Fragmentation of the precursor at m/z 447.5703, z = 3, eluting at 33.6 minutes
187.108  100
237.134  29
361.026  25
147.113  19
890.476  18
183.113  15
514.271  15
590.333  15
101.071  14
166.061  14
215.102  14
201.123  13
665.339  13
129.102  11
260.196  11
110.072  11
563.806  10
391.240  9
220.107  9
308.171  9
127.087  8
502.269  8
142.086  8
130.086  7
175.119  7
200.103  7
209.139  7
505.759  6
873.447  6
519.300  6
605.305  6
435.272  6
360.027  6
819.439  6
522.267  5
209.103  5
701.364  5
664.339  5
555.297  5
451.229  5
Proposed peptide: DVVHATQAQMLK
Probability: 99%
PTMs: none | Formula: C57H97N17O18S | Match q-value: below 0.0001 | From protein: Aconitase (Pden_4567, A1BAT6) | Residues: 587-598 | Organism: Paracoccus denitrificans | Neutral mass: 1339.689 Da | Residues the ladder does not order: D1-V2, T6-Q7
Identified fragments: immonium Q (101.07); immonium H (110.07); y1-18 (129.10); y1-17 (130.09); y1 (147.11); a2 (187.11); int QA (200.10); int HA (209.10); int VH-28 (209.14); b2 (215.10); int VH (237.13); y2 (260.20); int VHA (308.17); y3 (391.24); b4 (451.23); y4-17 (502.27); y9-17^2+ (505.76); y9^2+ (514.27); y4 (519.30); b5 (522.27); y10-17^2+ (555.30); y10^2+ (563.81); y5 (590.33); b6-18 (605.31); y6-17 (701.36); y7 (819.44); y8-17 (873.45); y8 (890.48)

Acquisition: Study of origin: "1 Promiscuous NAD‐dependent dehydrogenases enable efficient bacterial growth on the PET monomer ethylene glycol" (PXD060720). In terms of species, the sample is from Paracoccus denitrificans SD1. For digestion, trypsin was used. The peptide ions were fragmented by HCD; the mass spectrometer was Orbitrap Exploris 480.